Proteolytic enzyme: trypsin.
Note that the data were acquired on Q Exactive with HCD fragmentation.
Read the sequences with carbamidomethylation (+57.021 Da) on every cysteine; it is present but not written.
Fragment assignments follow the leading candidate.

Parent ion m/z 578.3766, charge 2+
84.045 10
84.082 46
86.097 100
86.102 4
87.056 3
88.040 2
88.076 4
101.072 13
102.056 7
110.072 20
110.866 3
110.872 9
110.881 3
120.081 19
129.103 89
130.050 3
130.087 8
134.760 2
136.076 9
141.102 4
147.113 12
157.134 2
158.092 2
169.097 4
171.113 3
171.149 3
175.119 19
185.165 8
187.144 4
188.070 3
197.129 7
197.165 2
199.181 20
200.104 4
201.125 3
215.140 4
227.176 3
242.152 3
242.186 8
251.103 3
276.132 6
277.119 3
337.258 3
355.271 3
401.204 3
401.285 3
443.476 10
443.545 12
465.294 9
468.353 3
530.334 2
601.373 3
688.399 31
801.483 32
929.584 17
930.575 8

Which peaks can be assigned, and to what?
84.05: imm(E-H2O)
84.08: imm(K-NH3)
86.10: imm(L/I)
102.06: imm(E)
158.09: y1-NH3
175.12: y1
199.18: a2
201.13: int LS
227.18: b2
242.19: int LK
337.26: b3-H2O
355.27: b3
401.20: int LSAE
401.29: y3
465.29: y8++
468.35: b4
530.33: y4
601.37: y5
688.40: y6
801.48: y7
929.58: y8

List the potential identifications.
* ILKLSAEILR: 0.99